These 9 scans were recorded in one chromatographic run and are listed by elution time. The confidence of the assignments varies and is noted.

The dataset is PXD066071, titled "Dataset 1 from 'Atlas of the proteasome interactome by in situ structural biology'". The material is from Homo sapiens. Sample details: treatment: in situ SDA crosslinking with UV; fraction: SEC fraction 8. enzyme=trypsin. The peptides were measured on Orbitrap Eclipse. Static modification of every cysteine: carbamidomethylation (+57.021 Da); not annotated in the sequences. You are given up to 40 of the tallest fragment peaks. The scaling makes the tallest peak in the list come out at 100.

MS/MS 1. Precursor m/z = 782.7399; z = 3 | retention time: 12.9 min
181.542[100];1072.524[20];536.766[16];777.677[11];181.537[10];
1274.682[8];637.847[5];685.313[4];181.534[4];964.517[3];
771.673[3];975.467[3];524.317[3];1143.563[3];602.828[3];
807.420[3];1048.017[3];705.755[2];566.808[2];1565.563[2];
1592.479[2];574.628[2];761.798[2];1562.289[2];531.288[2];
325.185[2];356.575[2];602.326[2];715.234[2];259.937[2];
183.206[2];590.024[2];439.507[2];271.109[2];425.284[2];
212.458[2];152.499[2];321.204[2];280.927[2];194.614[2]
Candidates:
1) KAPVQPQQSPAAAPGGTDEKPSGK [0.90]
Precursor error: +0.1 ppm
Protein's organism: Homo sapiens
Fragment assignments: 194.614 [y4^2], 975.467 [y10], 1072.524 [y11], 536.766 [y11^2], 1143.563 [y12], 524.317 [b5], 964.517 [b9], 531.288 [b10^2], 566.808 [b11^2], 602.326 [b12^2], 1274.682 [b13], 637.847 [b13^2], 325.185 [internal PVQ], 602.828 [b12^2+i]

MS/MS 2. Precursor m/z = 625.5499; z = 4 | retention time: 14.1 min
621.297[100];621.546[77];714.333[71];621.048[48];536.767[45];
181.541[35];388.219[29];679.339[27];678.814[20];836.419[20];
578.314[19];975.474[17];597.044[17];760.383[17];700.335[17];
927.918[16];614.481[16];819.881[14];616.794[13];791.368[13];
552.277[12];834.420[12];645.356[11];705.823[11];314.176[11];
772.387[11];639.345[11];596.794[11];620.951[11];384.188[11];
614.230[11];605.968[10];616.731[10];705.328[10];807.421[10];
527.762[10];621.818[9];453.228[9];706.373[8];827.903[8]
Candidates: no reliable match

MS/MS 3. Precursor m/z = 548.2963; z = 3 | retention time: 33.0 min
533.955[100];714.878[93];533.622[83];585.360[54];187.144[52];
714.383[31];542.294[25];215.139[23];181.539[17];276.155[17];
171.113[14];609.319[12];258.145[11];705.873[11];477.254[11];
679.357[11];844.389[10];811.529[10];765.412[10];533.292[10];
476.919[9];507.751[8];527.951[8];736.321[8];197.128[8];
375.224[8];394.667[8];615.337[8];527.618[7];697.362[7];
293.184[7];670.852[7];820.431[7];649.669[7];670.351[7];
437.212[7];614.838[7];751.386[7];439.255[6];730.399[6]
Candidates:
1) TLAEHQQLIPLVEK with an aluminium ion in place of three protons (+23.958 Da) (unlocalised) [0.40]
2) other [0.60]
Fragment assignments: 276.155 [y2], 375.224 [y3], 585.360 [y5], 293.184 [y5^2], 811.529 [y7], 679.357 [y11^2], 714.878 [y12^2], 476.919 [y12^3], 215.139 [b2], 258.145 [y2-H2O], 670.351 [y11-H2O^2], 705.873 [y12-H2O^2], 197.128 [b2-H2O], 187.144 [a2], 542.294 [parent-H2O^3], 439.255 [internal PLVE], 477.254 [y12^3+i], 670.852 [y11-H2O^2+i]

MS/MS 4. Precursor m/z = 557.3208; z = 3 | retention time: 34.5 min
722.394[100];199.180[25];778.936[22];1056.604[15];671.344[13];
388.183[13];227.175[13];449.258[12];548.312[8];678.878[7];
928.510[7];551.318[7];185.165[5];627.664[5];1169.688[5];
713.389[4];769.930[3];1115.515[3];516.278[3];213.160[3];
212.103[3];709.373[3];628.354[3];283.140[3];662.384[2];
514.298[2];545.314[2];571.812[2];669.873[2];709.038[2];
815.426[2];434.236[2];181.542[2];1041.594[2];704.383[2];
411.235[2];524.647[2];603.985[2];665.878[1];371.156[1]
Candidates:
1) ILSTIDRELLKPNAS [0.99]
Precursor error: -0.3 ppm
Protein's organism: Homo sapiens
Fragment assignments: 388.183 [y4], 516.278 [y5], 514.298 [y9^2], 571.812 [y10^2], 628.354 [y11^2], 678.878 [y12^2], 722.394 [y13^2], 778.936 [y14^2], 227.175 [b2], 928.510 [b8], 1041.594 [b9], 371.156 [y4-NH3], 669.873 [y12-H2O^2], 713.389 [y13-H2O^2], 769.930 [y14-H2O^2], 199.180 [a2], 551.318 [parent-H2O^3], 212.103 [internal PN], 283.140 [internal PNA], 411.235 [internal KPNA]

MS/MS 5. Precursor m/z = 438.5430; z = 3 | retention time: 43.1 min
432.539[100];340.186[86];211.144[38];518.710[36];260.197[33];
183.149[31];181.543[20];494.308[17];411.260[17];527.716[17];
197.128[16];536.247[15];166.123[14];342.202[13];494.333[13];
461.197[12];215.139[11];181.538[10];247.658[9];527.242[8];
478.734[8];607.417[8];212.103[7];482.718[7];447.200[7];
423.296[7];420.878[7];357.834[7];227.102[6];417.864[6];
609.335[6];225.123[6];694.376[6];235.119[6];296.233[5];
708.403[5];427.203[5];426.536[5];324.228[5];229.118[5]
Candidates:
1) ELDTVTLEDIK + a calcium ion in place of two protons (+37.947 Da) (site open) [0.30]
2) other [0.70]
Fragment assignments: 260.197 [y2], 478.734 [y8^2], 536.247 [y9^2], 357.834 [y9^3], 527.242 [y9-H2O^2], 225.123 [b2-H2O], 215.139 [a2], 432.539 [parent-H2O^3]

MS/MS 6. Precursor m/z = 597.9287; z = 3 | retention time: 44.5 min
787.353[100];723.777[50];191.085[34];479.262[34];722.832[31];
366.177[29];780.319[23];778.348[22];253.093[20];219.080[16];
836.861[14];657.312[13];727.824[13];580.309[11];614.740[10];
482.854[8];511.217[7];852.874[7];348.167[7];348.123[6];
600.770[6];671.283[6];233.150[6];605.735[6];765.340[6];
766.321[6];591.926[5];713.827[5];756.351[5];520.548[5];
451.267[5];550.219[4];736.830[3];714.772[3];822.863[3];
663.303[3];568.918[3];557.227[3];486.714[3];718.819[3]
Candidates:
1) SMEMLVEHQAHDILT, carrying a calcium ion in place of two protons (+37.947 Da) at an undetermined site [0.90]
Protein's organism: Homo sapiens
Fragment assignments: 233.150 [y2], 486.714 [y8^2], 600.770 [y10^2], 657.312 [y11^2], 722.832 [y12^2], 787.353 [y13^2], 852.874 [y14^2], 568.918 [y14^3], 219.080 [b2], 348.123 [b3], 723.777 [b12^2], 780.319 [b13^2], 836.861 [b14^2], 713.827 [y12-H2O^2], 778.348 [y13-H2O^2], 714.772 [b12-H2O^2], 191.085 [a2], 591.926 [parent-H2O^3], 348.167 [internal VEH-H2O], 366.177 [internal VEH], 479.262 [internal LVEH]

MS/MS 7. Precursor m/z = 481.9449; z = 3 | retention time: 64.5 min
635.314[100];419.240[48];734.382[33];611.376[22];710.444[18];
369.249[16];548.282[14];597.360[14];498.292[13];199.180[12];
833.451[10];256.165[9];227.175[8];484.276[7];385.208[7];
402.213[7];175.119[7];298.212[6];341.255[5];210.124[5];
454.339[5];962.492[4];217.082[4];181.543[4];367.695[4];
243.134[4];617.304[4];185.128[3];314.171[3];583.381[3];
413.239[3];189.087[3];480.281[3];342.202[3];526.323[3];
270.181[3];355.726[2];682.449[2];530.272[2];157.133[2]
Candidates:
1) ILAALEVVSEPFR [0.99]
Precursor error: -0.3 ppm
Protein's organism: Homo sapiens
Fragment assignments: 175.119 [y1], 419.240 [y3], 210.124 [y3^2], 548.282 [y4], 635.314 [y5], 734.382 [y6], 367.695 [y6^2], 833.451 [y7], 962.492 [y8], 227.175 [b2], 298.212 [b3], 369.249 [b4], 611.376 [b6], 710.444 [b7], 402.213 [y3-NH3], 530.272 [y4-H2O], 617.304 [y5-H2O], 199.180 [a2], 341.255 [a4], 583.381 [a6], 682.449 [a7], 157.133 [internal LA-CO], 185.128 [internal LA], 189.087 [internal SE-CO], 217.082 [internal SE], 243.134 [internal LE], 256.165 [internal LAA], 314.171 [internal ALE], 342.202 [internal LEV], 385.208 [internal AALE], 413.239 [internal ALEV]

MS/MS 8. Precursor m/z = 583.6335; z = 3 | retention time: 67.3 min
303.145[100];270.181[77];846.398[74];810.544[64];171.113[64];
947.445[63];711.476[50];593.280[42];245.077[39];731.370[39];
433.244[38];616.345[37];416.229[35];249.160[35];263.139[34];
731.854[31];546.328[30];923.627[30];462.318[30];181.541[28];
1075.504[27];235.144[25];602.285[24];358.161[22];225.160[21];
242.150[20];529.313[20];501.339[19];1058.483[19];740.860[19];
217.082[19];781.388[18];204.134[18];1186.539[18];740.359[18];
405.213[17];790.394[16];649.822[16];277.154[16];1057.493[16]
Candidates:
1) GLVYIQQTDDSLIHF [0.99]
Precursor error: +0.3 ppm
Protein's organism: Homo sapiens
Fragment assignments: 303.145 [y2], 416.229 [y3], 529.313 [y4], 616.345 [y5], 731.370 [y6], 846.398 [y7], 947.445 [y8], 1075.504 [y9], 602.285 [y10^2], 740.359 [y12^2], 171.113 [b2], 270.181 [b3], 433.244 [b4], 546.328 [b5], 1057.493 [y9-H2O], 1058.483 [y9-NH3], 1186.539 [y10-NH3], 593.280 [y10-H2O^2], 649.822 [y11-H2O^2], 217.082 [internal TD], 235.144 [internal VY-CO], 242.150 [internal IQ], 249.160 [internal YI-CO], 263.139 [internal VY], 277.154 [internal YI], 405.213 [internal YIQ], 740.860 [y12^2+i]

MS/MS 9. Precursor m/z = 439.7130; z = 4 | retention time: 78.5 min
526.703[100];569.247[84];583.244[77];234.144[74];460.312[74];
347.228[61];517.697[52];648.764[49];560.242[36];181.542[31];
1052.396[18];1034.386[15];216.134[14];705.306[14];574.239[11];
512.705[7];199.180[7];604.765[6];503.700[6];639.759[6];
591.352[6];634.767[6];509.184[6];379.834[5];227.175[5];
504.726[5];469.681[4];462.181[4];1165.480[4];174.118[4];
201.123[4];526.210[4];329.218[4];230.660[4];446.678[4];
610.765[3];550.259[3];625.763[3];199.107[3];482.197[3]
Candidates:
1) EWDLLNENIMLLSK + a calcium ion in place of two protons (+37.947 Da) (site open) [0.40]
2) other [0.60]
Fragment assignments: 234.144 [y2], 347.228 [y3], 174.118 [y3^2], 460.312 [y4], 230.660 [y4^2], 591.352 [y5], 1052.396 [b8], 1165.480 [b9], 216.134 [y2-H2O], 329.218 [y3-H2O], 1034.386 [b8-H2O]